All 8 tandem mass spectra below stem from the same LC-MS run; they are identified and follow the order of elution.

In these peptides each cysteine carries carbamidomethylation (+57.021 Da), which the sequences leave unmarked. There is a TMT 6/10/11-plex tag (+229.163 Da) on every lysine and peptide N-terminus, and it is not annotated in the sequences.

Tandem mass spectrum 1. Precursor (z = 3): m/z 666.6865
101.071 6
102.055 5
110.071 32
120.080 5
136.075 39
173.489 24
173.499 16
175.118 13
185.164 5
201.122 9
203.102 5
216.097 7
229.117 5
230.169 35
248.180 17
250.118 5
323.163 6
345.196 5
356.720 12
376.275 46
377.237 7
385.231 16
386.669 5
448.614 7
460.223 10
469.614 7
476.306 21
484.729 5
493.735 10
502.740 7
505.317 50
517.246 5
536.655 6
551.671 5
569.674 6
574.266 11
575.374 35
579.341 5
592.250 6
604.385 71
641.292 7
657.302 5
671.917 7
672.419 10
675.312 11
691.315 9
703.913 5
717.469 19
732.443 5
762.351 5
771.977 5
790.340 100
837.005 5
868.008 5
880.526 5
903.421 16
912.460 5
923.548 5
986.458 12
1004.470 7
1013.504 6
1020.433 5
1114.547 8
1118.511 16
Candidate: DDGGTDITNYIVEK
Conf.: secure, 99%
Calculated mass: 1997.0359 Da | Error: +0.9 ppm
Fragment annotation:
101.071 6 unassigned
102.055 5 immonium E
110.071 32 unassigned
120.080 5 unassigned
136.075 39 immonium Y
173.489 24 unassigned
173.499 16 unassigned
175.118 13 unassigned
185.164 5 unassigned
201.122 9 internal-DI-CO
203.102 5 unassigned
216.097 7 internal-TN
229.117 5 internal-DI
230.169 35 tag ion
248.180 17 unassigned
250.118 5 unassigned
323.163 6 unassigned
345.196 5 b1
356.720 12 unassigned
376.275 46 y1
377.237 7 unassigned
385.231 16 unassigned
386.669 5 unassigned
448.614 7 unassigned
460.223 10 b2
469.614 7 unassigned
476.306 21 unassigned
484.729 5 unassigned
493.735 10 unassigned
502.740 7 unassigned
505.317 50 y2
517.246 5 b3
536.655 6 unassigned
551.671 5 unassigned
569.674 6 unassigned
574.266 11 b4
575.374 35 unassigned
579.341 5 unassigned
592.250 6 unassigned
604.385 71 y3
641.292 7 unassigned
657.302 5 b5-H2O
671.917 7 unassigned
672.419 10 unassigned
675.312 11 b5
691.315 9 unassigned
703.913 5 unassigned
717.469 19 y4
732.443 5 unassigned
762.351 5 unassigned
771.977 5 unassigned
790.340 100 b6
837.005 5 unassigned
868.008 5 unassigned
880.526 5 y5
903.421 16 b7
912.460 5 unassigned
923.548 5 unassigned
986.458 12 b8-H2O
1004.470 7 b8
1013.504 6 unassigned
1020.433 5 unassigned
1114.547 8 unassigned
1118.511 16 b9
Probably mixed in: FVVHGLTTGEQYIFR/3 at m/z 666.03, with y1 175.118, b2 476.306, b3 575.374, y7 912.460, y8 1013.504, y9 1114.547

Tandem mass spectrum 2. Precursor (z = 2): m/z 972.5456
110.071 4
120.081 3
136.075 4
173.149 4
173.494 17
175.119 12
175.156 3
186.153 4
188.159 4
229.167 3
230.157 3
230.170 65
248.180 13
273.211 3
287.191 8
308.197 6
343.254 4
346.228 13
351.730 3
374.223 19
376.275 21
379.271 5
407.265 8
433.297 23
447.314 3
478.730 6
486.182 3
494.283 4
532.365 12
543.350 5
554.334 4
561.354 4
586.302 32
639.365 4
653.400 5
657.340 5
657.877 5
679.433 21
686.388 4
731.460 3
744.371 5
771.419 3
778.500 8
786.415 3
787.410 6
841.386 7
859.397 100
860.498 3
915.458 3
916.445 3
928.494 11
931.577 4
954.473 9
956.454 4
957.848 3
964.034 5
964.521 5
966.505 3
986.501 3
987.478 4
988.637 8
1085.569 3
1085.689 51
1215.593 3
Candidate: GSPDASDPPLVFVGK
Conf.: secure, 99%
Calculated mass: 1943.0770 Da | Error: -0.2 ppm
Fragment annotation:
110.071 4 unassigned
120.081 3 immonium F
136.075 4 unassigned
173.149 4 unassigned
173.494 17 unassigned
175.119 12 unassigned
175.156 3 unassigned
186.153 4 unassigned
188.159 4 unassigned
229.167 3 unassigned
230.157 3 unassigned
230.170 65 tag ion
248.180 13 unassigned
273.211 3 unassigned
287.191 8 b1
308.197 6 internal-PPL
343.254 4 unassigned
346.228 13 a2
351.730 3 unassigned
374.223 19 b2
376.275 21 y1
379.271 5 unassigned
407.265 8 internal-PPLV
433.297 23 y2
447.314 3 unassigned
478.730 6 unassigned
486.182 3 internal-PDASD
494.283 4 unassigned
532.365 12 y3
543.350 5 y8++
554.334 4 internal-PPLVF
561.354 4 unassigned
586.302 32 b4
639.365 4 unassigned
653.400 5 internal-PPLVFV
657.340 5 b5
657.877 5 unassigned
679.433 21 y4
686.388 4 unassigned
731.460 3 unassigned
744.371 5 b6
771.419 3 unassigned
778.500 8 y5
786.415 3 unassigned
787.410 6 unassigned
841.386 7 b7-H2O
859.397 100 b7
860.498 3 unassigned
915.458 3 unassigned
916.445 3 unassigned
928.494 11 unassigned
931.577 4 unassigned
954.473 9 unassigned
956.454 4 b8
957.848 3 unassigned
964.034 5 precursor-NH3++
964.521 5 unassigned
966.505 3 unassigned
986.501 3 unassigned
987.478 4 unassigned
988.637 8 y7
1085.569 3 unassigned
1085.689 51 y8
1215.593 3 unassigned

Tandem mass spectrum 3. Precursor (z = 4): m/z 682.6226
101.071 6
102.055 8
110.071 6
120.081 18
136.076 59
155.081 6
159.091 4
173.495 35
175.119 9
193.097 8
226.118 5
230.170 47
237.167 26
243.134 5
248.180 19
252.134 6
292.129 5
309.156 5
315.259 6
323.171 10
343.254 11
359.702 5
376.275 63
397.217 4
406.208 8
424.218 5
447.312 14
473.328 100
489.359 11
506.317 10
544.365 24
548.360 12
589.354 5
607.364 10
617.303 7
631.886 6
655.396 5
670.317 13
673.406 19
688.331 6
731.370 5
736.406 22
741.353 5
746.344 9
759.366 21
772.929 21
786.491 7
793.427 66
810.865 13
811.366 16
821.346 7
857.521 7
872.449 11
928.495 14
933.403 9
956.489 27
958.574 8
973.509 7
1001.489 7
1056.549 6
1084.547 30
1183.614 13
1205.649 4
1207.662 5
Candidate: LYTEGYQVPPGATYTAIEAPK
Conf.: secure, 99%
Calculated mass: 2726.4573 Da | Error: +1.5 ppm
Fragment annotation:
101.071 6 immonium Q
102.055 8 immonium E
110.071 6 unassigned
120.081 18 unassigned
136.076 59 immonium Y
155.081 6 internal-PG
159.091 4 unassigned
173.495 35 unassigned
175.119 9 unassigned
193.097 8 unassigned
226.118 5 internal-PGA
230.170 47 tag ion
237.167 26 y2++
243.134 5 internal-IE
248.180 19 unassigned
252.134 6 internal-PPG
292.129 5 internal-YQ
309.156 5 unassigned
315.259 6 a1
323.171 10 internal-PPGA
343.254 11 b1
359.702 5 unassigned
376.275 63 y1
397.217 4 unassigned
406.208 8 unassigned
424.218 5 internal-PPGAT
447.312 14 unassigned
473.328 100 y2
489.359 11 unassigned
506.317 10 b2
544.365 24 y3
548.360 12 unassigned
589.354 5 b3-H2O
607.364 10 b3
617.303 7 unassigned
631.886 6 unassigned
655.396 5 y4-H2O
670.317 13 unassigned
673.406 19 y4
688.331 6 unassigned
731.370 5 unassigned
736.406 22 b4
741.353 5 unassigned
746.344 9 unassigned
759.366 21 unassigned
772.929 21 y13++
786.491 7 y5
793.427 66 b5
810.865 13 unassigned
811.366 16 unassigned
821.346 7 unassigned
857.521 7 y6
872.449 11 unassigned
928.495 14 a6
933.403 9 unassigned
956.489 27 b6
958.574 8 y7
973.509 7 unassigned
1001.489 7 unassigned
1056.549 6 a7
1084.547 30 b7
1183.614 13 b8
1205.649 4 y9-NH3
1207.662 5 unassigned

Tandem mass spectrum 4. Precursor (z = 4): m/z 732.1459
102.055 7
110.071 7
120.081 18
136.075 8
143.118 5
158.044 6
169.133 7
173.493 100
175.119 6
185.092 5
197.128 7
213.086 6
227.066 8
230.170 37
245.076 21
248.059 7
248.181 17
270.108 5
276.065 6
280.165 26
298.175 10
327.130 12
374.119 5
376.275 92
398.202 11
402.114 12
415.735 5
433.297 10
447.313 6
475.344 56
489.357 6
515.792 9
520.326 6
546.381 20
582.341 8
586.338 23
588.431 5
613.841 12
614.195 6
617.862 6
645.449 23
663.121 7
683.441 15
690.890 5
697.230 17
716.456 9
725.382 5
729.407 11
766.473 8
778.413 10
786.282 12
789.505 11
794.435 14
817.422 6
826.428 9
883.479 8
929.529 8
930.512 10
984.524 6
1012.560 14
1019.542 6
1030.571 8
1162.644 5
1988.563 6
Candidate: VEGAFPVTMLPGDGVGPELM(+15.99)HAVK
Conf.: probable, 90%
Calculated mass: 2924.5546 Da | Error: -0.0 ppm
Fragment annotation:
102.055 7 immonium E
110.071 7 immonium H
120.081 18 immonium F
136.075 8 unassigned
143.118 5 unassigned
158.044 6 unassigned
169.133 7 unassigned
173.493 100 unassigned
175.119 6 unassigned
185.092 5 unassigned
197.128 7 unassigned
213.086 6 unassigned
227.066 8 unassigned
230.170 37 tag ion
245.076 21 unassigned
248.059 7 unassigned
248.181 17 unassigned
270.108 5 internal-PGD
276.065 6 unassigned
280.165 26 internal-PVT-H2O
298.175 10 internal-PVT
327.130 12 internal-PGDG
374.119 5 unassigned
376.275 92 y1
398.202 11 unassigned
402.114 12 unassigned
415.735 5 unassigned
433.297 10 unassigned
447.313 6 unassigned
475.344 56 y2
489.357 6 unassigned
515.792 9 unassigned
520.326 6 unassigned
546.381 20 y3
582.341 8 unassigned
586.338 23 b4
588.431 5 unassigned
613.841 12 y9++
614.195 6 unassigned
617.862 6 unassigned
645.449 23 unassigned
663.121 7 unassigned
683.441 15 y4
690.890 5 unassigned
697.230 17 unassigned
716.456 9 unassigned
725.382 5 unassigned
729.407 11 unassigned
766.473 8 y5-CH4SO
778.413 10 unassigned
786.282 12 unassigned
789.505 11 unassigned
794.435 14 y14-CH4SO++
817.422 6 unassigned
826.428 9 y14++
883.479 8 unassigned
929.529 8 b7
930.512 10 unassigned
984.524 6 unassigned
1012.560 14 b8-H2O
1019.542 6 unassigned
1030.571 8 b8
1162.644 5 unassigned
1988.563 6 unassigned

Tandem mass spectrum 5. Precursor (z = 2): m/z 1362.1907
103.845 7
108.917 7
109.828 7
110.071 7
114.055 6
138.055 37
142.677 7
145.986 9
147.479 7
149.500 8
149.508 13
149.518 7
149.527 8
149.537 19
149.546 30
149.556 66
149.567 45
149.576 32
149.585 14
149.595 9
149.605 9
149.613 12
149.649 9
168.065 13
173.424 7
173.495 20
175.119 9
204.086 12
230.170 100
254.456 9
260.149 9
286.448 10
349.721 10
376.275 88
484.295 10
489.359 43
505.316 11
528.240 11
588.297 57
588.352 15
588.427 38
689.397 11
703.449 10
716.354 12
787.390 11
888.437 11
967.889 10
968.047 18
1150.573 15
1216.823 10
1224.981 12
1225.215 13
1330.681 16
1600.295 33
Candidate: WGDAGATYVVESTGVFTTM(+15.99)EK
Conf.: probable, 90%
Calculated mass: 2722.3566 Da | Error: +3.8 ppm
Fragment annotation:
103.845 7 unassigned
108.917 7 unassigned
109.828 7 unassigned
110.071 7 unassigned
114.055 6 unassigned
138.055 37 unassigned
142.677 7 unassigned
145.986 9 unassigned
147.479 7 unassigned
149.500 8 unassigned
149.508 13 unassigned
149.518 7 unassigned
149.527 8 unassigned
149.537 19 unassigned
149.546 30 unassigned
149.556 66 unassigned
149.567 45 unassigned
149.576 32 unassigned
149.585 14 unassigned
149.595 9 unassigned
149.605 9 unassigned
149.613 12 unassigned
149.649 9 unassigned
168.065 13 unassigned
173.424 7 unassigned
173.495 20 unassigned
175.119 9 unassigned
204.086 12 unassigned
230.170 100 tag ion
254.456 9 unassigned
260.149 9 unassigned
286.448 10 unassigned
349.721 10 unassigned
376.275 88 y1
484.295 10 unassigned
489.359 43 unassigned
505.316 11 y2
528.240 11 unassigned
588.297 57 b3
588.352 15 y3-CH4SO
588.427 38 unassigned
689.397 11 y4-CH4SO
703.449 10 unassigned
716.354 12 b5
787.390 11 b6
888.437 11 b7
967.889 10 unassigned
968.047 18 unassigned
1150.573 15 b9
1216.823 10 unassigned
1224.981 12 unassigned
1225.215 13 unassigned
1330.681 16 unassigned
1600.295 33 unassigned

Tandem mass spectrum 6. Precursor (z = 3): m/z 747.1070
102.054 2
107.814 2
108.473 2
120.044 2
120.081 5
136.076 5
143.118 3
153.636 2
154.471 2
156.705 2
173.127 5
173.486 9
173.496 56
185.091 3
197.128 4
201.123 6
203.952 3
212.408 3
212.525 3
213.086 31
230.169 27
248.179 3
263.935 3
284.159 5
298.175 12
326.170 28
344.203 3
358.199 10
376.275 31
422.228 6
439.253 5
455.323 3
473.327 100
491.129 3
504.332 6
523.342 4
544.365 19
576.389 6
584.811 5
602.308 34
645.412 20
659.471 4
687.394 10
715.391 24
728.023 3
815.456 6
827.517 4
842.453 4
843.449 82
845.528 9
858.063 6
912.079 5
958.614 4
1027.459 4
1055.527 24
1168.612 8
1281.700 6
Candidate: GNSGGIQPDLLISLTAPK
Conf.: secure, 99%
Calculated mass: 2238.2989 Da | Error: +0.1 ppm
Fragment annotation:
102.054 2 unassigned
107.814 2 unassigned
108.473 2 unassigned
120.044 2 unassigned
120.081 5 unassigned
136.076 5 unassigned
143.118 3 unassigned
153.636 2 unassigned
154.471 2 unassigned
156.705 2 unassigned
173.127 5 internal-IS-CO
173.486 9 unassigned
173.496 56 unassigned
185.091 3 internal-PD-CO
197.128 4 unassigned
201.123 6 internal-IS
203.952 3 unassigned
212.408 3 unassigned
212.525 3 unassigned
213.086 31 internal-PD
230.169 27 tag ion
248.179 3 unassigned
263.935 3 unassigned
284.159 5 unassigned
298.175 12 unassigned
326.170 28 internal-PDL
344.203 3 unassigned
358.199 10 unassigned
376.275 31 y1
422.228 6 unassigned
439.253 5 internal-PDLL
455.323 3 unassigned
473.327 100 y2
491.129 3 unassigned
504.332 6 unassigned
523.342 4 unassigned
544.365 19 y3
576.389 6 unassigned
584.811 5 unassigned
602.308 34 b5
645.412 20 y4
659.471 4 unassigned
687.394 10 a6
715.391 24 b6
728.023 3 unassigned
815.456 6 a7
827.517 4 y6-H2O
842.453 4 unassigned
843.449 82 b7
845.528 9 y6
858.063 6 unassigned
912.079 5 unassigned
958.614 4 y7
1027.459 4 unassigned
1055.527 24 b9
1168.612 8 b10
1281.700 6 b11

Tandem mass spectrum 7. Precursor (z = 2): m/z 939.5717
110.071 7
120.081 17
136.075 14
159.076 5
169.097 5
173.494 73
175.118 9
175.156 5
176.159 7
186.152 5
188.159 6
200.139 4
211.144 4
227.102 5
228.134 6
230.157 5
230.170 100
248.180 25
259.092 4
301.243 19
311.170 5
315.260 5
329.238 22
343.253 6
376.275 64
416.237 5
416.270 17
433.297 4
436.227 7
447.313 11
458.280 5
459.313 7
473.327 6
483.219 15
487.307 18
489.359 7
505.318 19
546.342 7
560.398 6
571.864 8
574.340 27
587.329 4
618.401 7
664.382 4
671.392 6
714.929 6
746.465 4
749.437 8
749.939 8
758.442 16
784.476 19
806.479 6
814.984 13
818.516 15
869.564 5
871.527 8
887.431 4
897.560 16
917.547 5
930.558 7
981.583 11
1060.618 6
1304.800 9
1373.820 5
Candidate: VSASPLLYSLIEK
Conf.: secure, 99%
Calculated mass: 1877.1279 Da | Error: +0.5 ppm
Fragment annotation:
110.071 7 unassigned
120.081 17 unassigned
136.075 14 immonium Y
159.076 5 unassigned
169.097 5 unassigned
173.494 73 unassigned
175.118 9 unassigned
175.156 5 unassigned
176.159 7 unassigned
186.152 5 unassigned
188.159 6 unassigned
200.139 4 unassigned
211.144 4 unassigned
227.102 5 unassigned
228.134 6 unassigned
230.157 5 unassigned
230.170 100 tag ion
248.180 25 unassigned
259.092 4 unassigned
301.243 19 a1
311.170 5 unassigned
315.260 5 unassigned
329.238 22 b1
343.253 6 unassigned
376.275 64 y1
416.237 5 unassigned
416.270 17 b2
433.297 4 unassigned
436.227 7 unassigned
447.313 11 unassigned
458.280 5 unassigned
459.313 7 a3
473.327 6 unassigned
483.219 15 unassigned
487.307 18 b3
489.359 7 unassigned
505.318 19 y2
546.342 7 a4
560.398 6 unassigned
571.864 8 unassigned
574.340 27 b4
587.329 4 unassigned
618.401 7 y3
664.382 4 unassigned
671.392 6 b5
714.929 6 unassigned
746.465 4 unassigned
749.437 8 unassigned
749.939 8 unassigned
758.442 16 unassigned
784.476 19 b6
806.479 6 unassigned
814.984 13 unassigned
818.516 15 y5
869.564 5 a7
871.527 8 unassigned
887.431 4 unassigned
897.560 16 b7
917.547 5 unassigned
930.558 7 precursor-H2O++
981.583 11 y6
1060.618 6 b8
1304.800 9 y9
1373.820 5 b11

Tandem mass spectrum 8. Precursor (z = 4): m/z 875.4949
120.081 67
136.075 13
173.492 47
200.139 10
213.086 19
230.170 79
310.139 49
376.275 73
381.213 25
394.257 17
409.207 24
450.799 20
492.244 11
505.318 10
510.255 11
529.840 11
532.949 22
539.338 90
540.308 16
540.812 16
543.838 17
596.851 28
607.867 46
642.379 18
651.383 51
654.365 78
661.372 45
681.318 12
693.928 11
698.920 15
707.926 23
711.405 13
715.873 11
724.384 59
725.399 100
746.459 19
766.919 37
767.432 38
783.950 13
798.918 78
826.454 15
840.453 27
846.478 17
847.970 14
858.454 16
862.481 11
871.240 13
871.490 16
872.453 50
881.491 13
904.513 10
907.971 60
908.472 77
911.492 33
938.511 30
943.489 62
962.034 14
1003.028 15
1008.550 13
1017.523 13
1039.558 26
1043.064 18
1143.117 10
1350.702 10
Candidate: AKELWQSIYNLEAEKFDLQEK
Conf.: secure, 99%
Calculated mass: 3497.9581 Da | Error: -2.2 ppm
Fragment annotation:
120.081 67 immonium F
136.075 13 immonium Y
173.492 47 unassigned
200.139 10 unassigned
213.086 19 unassigned
230.170 79 tag ion
310.139 49 unassigned
376.275 73 y1
381.213 25 unassigned
394.257 17 b3++
409.207 24 unassigned
450.799 20 b4++
492.244 11 internal-QSIY
505.318 10 y2
510.255 11 unassigned
529.840 11 unassigned
532.949 22 unassigned
539.338 90 unassigned
540.308 16 unassigned
540.812 16 unassigned
543.838 17 b5++
596.851 28 unassigned
607.867 46 b6++
642.379 18 b7-H2O++
651.383 51 b7++
654.365 78 unassigned
661.372 45 unassigned
681.318 12 unassigned
693.928 11 unassigned
698.920 15 b8-H2O++
707.926 23 b8++
711.405 13 unassigned
715.873 11 unassigned
724.384 59 unassigned
725.399 100 unassigned
746.459 19 y4
766.919 37 unassigned
767.432 38 unassigned
783.950 13 unassigned
798.918 78 unassigned
826.454 15 unassigned
840.453 27 unassigned
846.478 17 b10++
847.970 14 y10++
858.454 16 unassigned
862.481 11 unassigned
871.240 13 precursor-NH3++++
871.490 16 precursor-NH3++++ 13C
872.453 50 unassigned
881.491 13 unassigned
904.513 10 y11++
907.971 60 unassigned
908.472 77 unassigned
911.492 33 unassigned
938.511 30 unassigned
943.489 62 unassigned
962.034 14 unassigned
1003.028 15 unassigned
1008.550 13 y6
1017.523 13 unassigned
1039.558 26 unassigned
1043.064 18 y13++
1143.117 10 y15++
1350.702 10 unassigned

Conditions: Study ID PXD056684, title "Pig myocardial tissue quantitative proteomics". The analysed material came from Sus scrofa domesticus. The study asks how low cumulative doses of doxorubicin affect the myocardium of pigs with pre-existing left ventricular pressure overload from aortic banding. Sixteen pigs were split into control, doxorubicin, banding and banding plus doxorubicin groups, and the heart tissue was analysed by TMT10plex quantitative proteomics, with groups mixed within each multiplex run. Conditions of this sample: strain: Large White; material: myocardial tissue. The peptides come from proteins digested with trypsin. Peptides were fragmented with HCD and the spectra were recorded on Orbitrap Fusion.